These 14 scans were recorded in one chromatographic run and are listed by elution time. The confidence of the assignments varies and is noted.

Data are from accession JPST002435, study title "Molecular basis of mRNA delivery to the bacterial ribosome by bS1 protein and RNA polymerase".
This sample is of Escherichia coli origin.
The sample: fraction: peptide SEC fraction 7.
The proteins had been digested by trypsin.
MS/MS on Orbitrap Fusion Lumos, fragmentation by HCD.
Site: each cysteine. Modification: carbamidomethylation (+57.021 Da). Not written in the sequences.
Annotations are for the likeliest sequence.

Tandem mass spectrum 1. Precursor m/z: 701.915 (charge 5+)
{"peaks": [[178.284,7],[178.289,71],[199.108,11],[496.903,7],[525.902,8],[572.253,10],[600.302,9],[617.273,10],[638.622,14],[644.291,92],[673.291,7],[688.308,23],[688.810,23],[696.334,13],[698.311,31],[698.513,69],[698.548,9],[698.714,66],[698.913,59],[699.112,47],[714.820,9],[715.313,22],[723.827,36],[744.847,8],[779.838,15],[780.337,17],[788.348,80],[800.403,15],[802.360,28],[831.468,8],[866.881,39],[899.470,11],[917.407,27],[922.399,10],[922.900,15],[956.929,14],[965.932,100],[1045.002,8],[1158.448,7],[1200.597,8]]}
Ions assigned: 800.403 = y7; 899.470 = y8 +V; 600.302 = y10++ +YH; 744.847 = y13++ +SSD; 496.903 = y13+++; 802.360 = y14++ +D; 866.881 = y15++ +E; 917.407 = y16++ +T; 965.932 = y17++ +P; 644.291 = y17+++; 617.273 = b5; 688.308 = b11++; 723.827 = b12++ +A; 788.348 = b13++ +E; 525.902 = b13+++; 673.291 = b17+++; 956.929 = y17-H2O++; 714.820 = b12-H2O++; 715.313 = b12-NH3++; 779.838 = b13-NH3++; 698.311 = parent-H2O^5; 698.513 = parent-NH3^5; 199.108 = internal PT; 688.810 = b11++ 13C; 698.714 = parent-NH3^5 13C; 698.913 = parent-NH3^5 13C2; 699.112 = parent-NH3^5 13C3; 780.337 = b13-NH3++ 13C
Proposed peptide: RMAEENKWTDNAEPTEDSSDYHVTTSQHAR - 90%
Modifications: none
Intensity explained: 83%
Observed mass: 3504.539 Da

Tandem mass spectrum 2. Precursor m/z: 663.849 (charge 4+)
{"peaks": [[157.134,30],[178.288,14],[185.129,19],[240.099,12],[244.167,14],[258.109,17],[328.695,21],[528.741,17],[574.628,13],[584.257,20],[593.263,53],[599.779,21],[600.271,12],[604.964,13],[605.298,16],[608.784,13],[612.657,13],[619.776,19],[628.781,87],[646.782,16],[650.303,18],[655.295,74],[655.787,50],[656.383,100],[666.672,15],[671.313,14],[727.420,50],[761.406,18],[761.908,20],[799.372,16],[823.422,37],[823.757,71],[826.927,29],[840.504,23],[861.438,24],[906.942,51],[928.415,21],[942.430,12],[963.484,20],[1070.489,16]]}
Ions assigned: 244.167 = y2 +PK; 656.383 = y6; 328.695 = y6++; 727.420 = y7 +A; 840.504 = y8 +I; 823.422 = y23+++; 185.129 = b2 +AL; 761.406 = b15++; 826.927 = b16++ +M; 906.942 = b17++ +C; 604.964 = b17+++; 963.484 = b18++ +I; 157.134 = a2; 605.298 = b17+++ 13C; 761.908 = b15++ 13C; 823.757 = y23+++ 13C
Proposed peptide: ALAQAMHQAGKPLGFMCIAPAMLPK - 90%
Modifications: only the fixed ones
Intensity explained: 48%
Observed mass: 2651.367 Da

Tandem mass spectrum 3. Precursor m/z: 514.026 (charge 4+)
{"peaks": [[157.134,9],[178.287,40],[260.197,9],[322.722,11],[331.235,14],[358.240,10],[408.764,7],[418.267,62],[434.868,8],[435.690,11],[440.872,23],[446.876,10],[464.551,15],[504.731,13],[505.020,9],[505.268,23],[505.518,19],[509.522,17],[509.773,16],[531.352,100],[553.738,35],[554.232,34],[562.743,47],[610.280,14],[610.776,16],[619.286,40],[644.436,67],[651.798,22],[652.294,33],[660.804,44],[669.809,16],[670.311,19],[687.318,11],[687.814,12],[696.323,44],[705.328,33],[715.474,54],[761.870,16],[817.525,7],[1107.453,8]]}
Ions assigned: 260.197 = y2 +IK; 331.235 = y3 +A; 418.267 = y4 +S; 531.352 = y5 +L; 644.436 = y6 +L; 322.722 = y6++; 715.474 = y7 +A; 358.240 = y7++; 408.764 = y8++ +T; 562.743 = b10++; 619.286 = b11++ +L; 669.809 = b12++ +T; 446.876 = b12+++; 705.328 = b13++ +A; 761.870 = b14++ +L; 1107.453 = b10-NH3; 553.738 = b10-H2O++; 554.232 = b10-NH3++; 610.280 = b11-H2O++; 610.776 = b11-NH3++; 660.804 = b12-H2O++; 696.323 = b13-H2O++; 509.522 = parent-H2O++++; 509.773 = parent-NH3++++; 670.311 = b12++ 13C
Proposed peptide: QHEFSHATGELTALLSAIK - 90%
Modifications: none
Intensity explained: 74%
Observed mass: 2052.075 Da

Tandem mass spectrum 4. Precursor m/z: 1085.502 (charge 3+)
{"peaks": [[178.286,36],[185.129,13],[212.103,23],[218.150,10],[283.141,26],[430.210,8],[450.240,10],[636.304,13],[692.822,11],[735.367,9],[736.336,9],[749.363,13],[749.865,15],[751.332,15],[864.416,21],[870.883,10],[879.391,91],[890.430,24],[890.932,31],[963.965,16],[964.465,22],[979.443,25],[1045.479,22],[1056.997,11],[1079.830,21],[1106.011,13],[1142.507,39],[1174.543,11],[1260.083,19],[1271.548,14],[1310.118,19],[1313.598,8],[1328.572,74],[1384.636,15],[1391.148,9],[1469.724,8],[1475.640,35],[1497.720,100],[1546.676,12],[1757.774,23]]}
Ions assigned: 218.150 = y2 +AK; 450.240 = y4 +TM; 283.141 = y5++ +D; 636.304 = y6 +A; 751.332 = y7 +D; 864.416 = y8 +L; 979.443 = y9 +D; 1142.507 = y10 +Y; 1271.548 = y11 +E; 1328.572 = y12 +G; 1475.640 = y13 +F; 1546.676 = y14 +A; 1757.774 = y16 +PN; 879.391 = y16++; 1260.083 = y24++; 1391.148 = y26++ +YV; 185.129 = b2 +IA; 736.336 = b6; 1045.479 = b9 +TAH; 1384.636 = b13; 692.822 = b13++; 1497.720 = b14 +L; 749.363 = b14++; 890.430 = b17++ +PNA; 963.965 = b18++ +F; 1056.997 = b20++ +GE; 870.883 = y16-NH3++; 1469.724 = a14; 1079.830 = parent-NH3+++; 212.103 = internal PN; 430.210 = internal PNAF; 749.865 = b14++ 13C; 890.932 = b17++ 13C; 964.465 = b18++ 13C
Proposed peptide: IAECYVTAHPNAGLPNAFGEYDLDADTMAK - 98%
Modifications: only the fixed ones
Intensity explained: 89%
Observed mass: 3253.484 Da

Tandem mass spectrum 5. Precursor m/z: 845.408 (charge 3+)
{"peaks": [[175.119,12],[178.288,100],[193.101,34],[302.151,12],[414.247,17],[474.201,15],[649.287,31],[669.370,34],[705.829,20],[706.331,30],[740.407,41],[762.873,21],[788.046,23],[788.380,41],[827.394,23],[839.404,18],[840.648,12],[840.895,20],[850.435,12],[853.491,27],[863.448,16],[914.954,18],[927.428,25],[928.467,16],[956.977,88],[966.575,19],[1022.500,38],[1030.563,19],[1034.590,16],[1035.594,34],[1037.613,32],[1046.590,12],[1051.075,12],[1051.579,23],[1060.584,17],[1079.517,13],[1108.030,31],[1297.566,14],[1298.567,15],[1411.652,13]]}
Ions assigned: 669.370 = y7; 740.407 = y8 +A; 853.491 = y9 +I; 966.575 = y10 +L; 1037.613 = y11 +A; 928.467 = y18++; 956.977 = y19++ +G; 1022.500 = y20++ +M; 1079.517 = y21++ +N; 1108.030 = y22++ +G; 788.046 = y23+++ +F; 302.151 = b3-H2O; 474.201 = b5-NH3; 839.404 = parent-H2O+++; 788.380 = y23+++ 13C
Proposed peptide: ATFGNMGMNDEETVALIAGGHTLGK - 90%
Modifications: none
Intensity explained: 44%
Observed mass: 2533.202 Da

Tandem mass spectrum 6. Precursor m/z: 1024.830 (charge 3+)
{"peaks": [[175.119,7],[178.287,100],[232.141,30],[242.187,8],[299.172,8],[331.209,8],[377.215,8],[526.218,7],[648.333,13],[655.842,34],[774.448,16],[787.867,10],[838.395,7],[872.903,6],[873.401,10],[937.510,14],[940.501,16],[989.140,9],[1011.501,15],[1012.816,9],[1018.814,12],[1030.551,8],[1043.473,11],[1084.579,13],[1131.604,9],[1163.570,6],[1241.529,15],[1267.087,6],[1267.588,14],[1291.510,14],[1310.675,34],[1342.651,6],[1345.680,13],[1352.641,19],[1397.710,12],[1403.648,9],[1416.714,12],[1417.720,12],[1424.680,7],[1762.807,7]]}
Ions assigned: 175.119 = y1 +R; 377.215 = y3 +TT; 774.448 = y7; 937.510 = y8 +Y; 1084.579 = y9 +F; 1310.675 = y11 +PE; 655.842 = y11++; 1397.710 = y12 +S; 1267.087 = y21++; 299.172 = b3 +LAN; 787.867 = b14++; 838.395 = b15++ +T; 1762.807 = b16 +S; 872.903 = b16-H2O++; 873.401 = b16-NH3++; 1267.588 = y21++ 13C
Proposed peptide: LANAGLDYYNHNLDTSPEFYGNIITTR - 90%
Modifications: none
Intensity explained: 36%
Observed mass: 3071.468 Da

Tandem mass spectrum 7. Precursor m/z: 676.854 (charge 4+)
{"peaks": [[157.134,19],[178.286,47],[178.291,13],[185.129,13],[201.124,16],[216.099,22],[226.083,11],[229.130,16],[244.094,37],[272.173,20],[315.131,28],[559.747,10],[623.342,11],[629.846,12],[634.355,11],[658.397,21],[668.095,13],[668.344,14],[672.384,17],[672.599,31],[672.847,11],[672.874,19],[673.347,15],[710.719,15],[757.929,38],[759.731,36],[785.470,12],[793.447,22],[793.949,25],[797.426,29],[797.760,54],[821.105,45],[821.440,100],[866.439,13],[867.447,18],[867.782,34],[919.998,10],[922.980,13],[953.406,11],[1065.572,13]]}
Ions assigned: 672.384 = y6; 785.470 = y7 +I; 1065.572 = y19++; 710.719 = y19+++; 759.731 = y20+++ +M[Oxidation]; 797.426 = y21+++ +L; 821.105 = y22+++ +A; 244.094 = b2 +NE; 315.131 = b3 +A; 634.355 = y12-NH3++; 226.083 = b2-H2O; 216.099 = a2; 672.599 = parent-NH3++++; 672.847 = parent-NH3++++ 13C; 797.760 = y21+++ 13C; 821.440 = y22+++ 13C
Proposed peptide: NEALM[Oxidation]TEILHDHAIDTVIHFAGLK - 90%
Modifications: oxidation on M5
Intensity explained: 52%
Observed mass: 2703.387 Da

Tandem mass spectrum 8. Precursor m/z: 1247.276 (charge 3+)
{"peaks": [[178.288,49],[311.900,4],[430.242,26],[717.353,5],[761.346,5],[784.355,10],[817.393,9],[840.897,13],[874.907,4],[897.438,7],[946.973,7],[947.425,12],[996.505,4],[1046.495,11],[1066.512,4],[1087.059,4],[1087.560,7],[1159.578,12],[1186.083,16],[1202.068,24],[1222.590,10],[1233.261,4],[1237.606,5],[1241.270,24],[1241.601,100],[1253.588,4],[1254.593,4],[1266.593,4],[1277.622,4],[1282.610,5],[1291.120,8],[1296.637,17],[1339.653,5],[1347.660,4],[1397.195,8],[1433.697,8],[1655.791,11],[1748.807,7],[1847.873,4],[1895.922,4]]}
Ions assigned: 430.242 = y4; 761.346 = y7 +SED; 947.425 = y8 +W; 1046.495 = y9 +V; 1159.578 = y10 +L; 1296.637 = y11 +H; 1433.697 = y12 +H; 717.353 = y12++; 817.393 = y14++ +EA; 1748.807 = y15 +D; 874.907 = y15++; 1847.873 = y16 +V; 1087.059 = y19++ +LLV; 1237.606 = y21++ +WD; 1066.512 = b8; 1266.593 = b10 +AE; 784.355 = b12++ +WD; 840.897 = b13++ +L; 897.438 = b14++ +L; 946.973 = b15++ +V; 996.505 = b16++ +V; 1222.590 = b20++; 1291.120 = b21++ +H; 1347.660 = b22++ +L; 1397.195 = b23++ +V; 1655.791 = b27++; 1282.610 = b21-NH3++; 1241.270 = parent-H2O+++; 1241.601 = parent-NH3+++; 1087.560 = y19++ 13C
Proposed peptide: QRLEHLCEAEWDLLVVDEAHHLVWSEDAPSR - 99%
Modifications: only the fixed ones
Intensity explained: 75%
Observed mass: 3738.806 Da

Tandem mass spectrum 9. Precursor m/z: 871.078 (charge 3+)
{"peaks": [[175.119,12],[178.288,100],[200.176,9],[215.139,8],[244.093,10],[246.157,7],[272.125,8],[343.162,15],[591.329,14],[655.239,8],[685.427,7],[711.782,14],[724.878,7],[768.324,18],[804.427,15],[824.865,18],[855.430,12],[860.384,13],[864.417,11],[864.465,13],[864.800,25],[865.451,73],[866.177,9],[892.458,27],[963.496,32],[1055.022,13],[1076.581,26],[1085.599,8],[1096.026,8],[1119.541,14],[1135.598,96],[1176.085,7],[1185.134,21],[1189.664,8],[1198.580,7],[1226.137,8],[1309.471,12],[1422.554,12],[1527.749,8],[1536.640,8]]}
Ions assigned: 175.119 = y1 +R; 246.157 = y2 +A; 591.329 = y5 +VM[Oxidation]V; 892.458 = y8 +SDV; 963.496 = y9 +A; 1076.581 = y10 +L; 1189.664 = y11 +I; 272.125 = b3 +AEA; 1309.471 = b12; 1422.554 = b13 +I
Proposed peptide: AEAVCSQDAM[Oxidation]DDIILASDVVM[Oxidation]VAR - 90%
Modifications: oxidation on M10 and oxidation on M21
Intensity explained: 21%
Observed mass: 2610.212 Da

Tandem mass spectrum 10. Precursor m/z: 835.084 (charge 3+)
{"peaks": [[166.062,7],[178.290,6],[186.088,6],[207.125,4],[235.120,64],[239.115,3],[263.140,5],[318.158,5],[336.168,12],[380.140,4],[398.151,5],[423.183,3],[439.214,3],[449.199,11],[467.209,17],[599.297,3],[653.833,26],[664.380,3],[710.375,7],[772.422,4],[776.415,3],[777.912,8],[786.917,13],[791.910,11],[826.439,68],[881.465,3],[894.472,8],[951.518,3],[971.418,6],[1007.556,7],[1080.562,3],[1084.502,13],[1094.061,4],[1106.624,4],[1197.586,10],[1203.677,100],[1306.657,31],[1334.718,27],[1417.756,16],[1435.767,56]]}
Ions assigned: 951.518 = y8; 1080.562 = y9 +E; 1306.657 = y11 +PE; 653.833 = y11++; 710.375 = y12++ +L; 1094.061 = y19++; 186.088 = b2 +GQ; 971.418 = b9; 1084.502 = b10 +L; 1197.586 = b11 +L
Proposed peptide: GQMPEDEIALLPEEYQVESVVK - 90%
Modifications: none
Intensity explained: 18%
Observed mass: 2502.230 Da

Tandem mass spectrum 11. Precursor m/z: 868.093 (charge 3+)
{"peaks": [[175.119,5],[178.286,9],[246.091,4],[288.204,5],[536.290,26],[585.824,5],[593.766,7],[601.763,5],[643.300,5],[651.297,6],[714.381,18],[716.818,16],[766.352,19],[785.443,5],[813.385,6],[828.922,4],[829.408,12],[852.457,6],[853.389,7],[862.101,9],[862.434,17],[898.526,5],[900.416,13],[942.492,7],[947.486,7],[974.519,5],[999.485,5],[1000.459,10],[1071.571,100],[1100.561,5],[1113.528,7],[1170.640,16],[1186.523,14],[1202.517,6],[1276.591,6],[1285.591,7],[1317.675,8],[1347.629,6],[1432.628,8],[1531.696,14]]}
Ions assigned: 175.119 = y1 +R; 288.204 = y2 +I; 974.519 = y8; 1071.571 = y9 +P; 536.290 = y9++; 1170.640 = y10 +V; 585.824 = y10++; 1317.675 = y11 +M[Oxidation]; 853.389 = b7; 1000.459 = b8 +F; 1186.523 = b10 +GE; 593.766 = b10++; 1285.591 = b11 +V; 643.300 = b11++; 1432.628 = b12 +M[Oxidation]; 716.818 = b12++; 1531.696 = b13 +V; 766.352 = b13++; 246.091 = internal NM
Proposed peptide: LHNMEDLFGEVM[Oxidation]VPTEEVVEIR - 90%
Modifications: oxidation on M12
Intensity explained: 63%
Observed mass: 2601.257 Da

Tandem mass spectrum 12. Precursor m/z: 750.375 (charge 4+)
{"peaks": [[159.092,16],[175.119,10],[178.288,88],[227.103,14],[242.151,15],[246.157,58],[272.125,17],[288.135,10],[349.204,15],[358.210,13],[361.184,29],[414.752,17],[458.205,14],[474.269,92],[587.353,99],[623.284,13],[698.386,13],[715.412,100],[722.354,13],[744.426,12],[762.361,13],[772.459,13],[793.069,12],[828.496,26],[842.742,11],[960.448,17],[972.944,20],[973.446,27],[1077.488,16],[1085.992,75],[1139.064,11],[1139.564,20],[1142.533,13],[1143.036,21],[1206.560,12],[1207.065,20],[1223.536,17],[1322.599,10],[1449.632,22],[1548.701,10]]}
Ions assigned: 175.119 = y1 +R; 246.157 = y2 +A; 361.184 = y3 +D; 474.269 = y4 +I; 587.353 = y5 +I; 715.412 = y6 +Q; 358.210 = y6++; 828.496 = y7 +I; 414.752 = y7++; 1139.064 = y20++; 623.284 = b5; 722.354 = b6 +V; 972.944 = b17++; 1085.992 = b19++ +PE; 1142.533 = b20++ +I; 1206.560 = b21++ +Q; 698.386 = y6-NH3; 349.204 = y6-H2O++; 272.125 = b3-H2O; 458.205 = b4-H2O; 227.103 = internal PE; 242.151 = internal IQ; 288.135 = internal TW; 159.092 = immonium W; 973.446 = b17++ 13C; 1139.564 = y20++ 13C; 1143.036 = b20++ 13C; 1207.065 = b21++ 13C
Proposed peptide: STTWFVGADWLAEHIDDPEIQIIDAR - 90%
Modifications: none
Intensity explained: 77%
Observed mass: 2997.471 Da

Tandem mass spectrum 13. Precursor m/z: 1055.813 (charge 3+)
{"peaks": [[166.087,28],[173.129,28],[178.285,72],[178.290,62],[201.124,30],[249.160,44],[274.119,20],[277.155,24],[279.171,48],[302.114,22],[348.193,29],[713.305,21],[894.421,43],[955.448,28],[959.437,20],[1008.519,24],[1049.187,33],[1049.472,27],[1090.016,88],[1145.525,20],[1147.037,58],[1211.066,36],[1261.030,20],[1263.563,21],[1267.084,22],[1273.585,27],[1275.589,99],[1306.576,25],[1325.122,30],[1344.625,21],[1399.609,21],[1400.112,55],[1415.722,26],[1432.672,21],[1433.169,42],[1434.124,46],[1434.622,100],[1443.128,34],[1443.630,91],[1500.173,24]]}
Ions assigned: 1415.722 = y12; 894.421 = y15++ +CPD; 1090.016 = y18++ +PFF; 1147.037 = y19++ +N; 1211.066 = y20++ +Q; 1275.589 = y21++ +E; 1325.122 = y22++ +V; 1432.672 = y24++ +SQ; 955.448 = y24+++; 302.114 = b2 +DW; 959.437 = y16-NH3++; 1267.084 = y21-NH3++; 274.119 = a2; 1433.169 = y24++ 13C
Proposed peptide: DWSQVEQNPFFCPDPDKIDALDELMR - 90%
Modifications: only the fixed ones
Intensity explained: 36%
Observed mass: 3164.417 Da

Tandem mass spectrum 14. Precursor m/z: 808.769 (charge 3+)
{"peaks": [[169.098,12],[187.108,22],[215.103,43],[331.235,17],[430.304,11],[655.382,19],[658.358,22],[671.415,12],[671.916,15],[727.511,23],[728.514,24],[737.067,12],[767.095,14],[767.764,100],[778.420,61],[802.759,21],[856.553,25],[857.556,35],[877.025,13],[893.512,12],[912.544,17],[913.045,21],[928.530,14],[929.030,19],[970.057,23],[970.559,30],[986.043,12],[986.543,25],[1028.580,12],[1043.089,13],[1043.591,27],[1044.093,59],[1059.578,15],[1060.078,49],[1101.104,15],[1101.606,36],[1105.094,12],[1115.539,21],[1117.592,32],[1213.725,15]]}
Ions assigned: 658.358 = y5; 1028.580 = y9; 655.382 = y12++ +PLA; 1115.539 = b11; 802.759 = parent-H2O+++
Proposed peptide: SGELPVDNFGVPLAGSLIPWIDK - 60%
Observed mass: 2423.285 Da